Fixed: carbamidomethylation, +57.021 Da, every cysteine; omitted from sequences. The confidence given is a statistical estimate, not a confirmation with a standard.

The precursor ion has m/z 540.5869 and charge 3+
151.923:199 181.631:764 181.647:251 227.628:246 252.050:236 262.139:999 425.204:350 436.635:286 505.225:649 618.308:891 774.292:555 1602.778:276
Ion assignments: 262.139 -> y2, 505.225 -> y4, 618.308 -> y5, 774.292 -> b6-H2O
Top candidate: EM[+15.9949]EKEEPLLNEDK
Confidence: 0.90
Intensity explained: 54% | Cleavages seen: 3 of 12 | Protein: Ribonucleoside-diphosphate reductase small chain 1 (RNR2, P09938) | Residues: 71-83 | Order taken from the database: E1-L8, N10-E11, D12-K13

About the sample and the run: The sample was obtained from Saccharomyces cerevisiae. Digest: trypsin. Which instrument and fragmentation? Orbitrap Eclipse and HCD.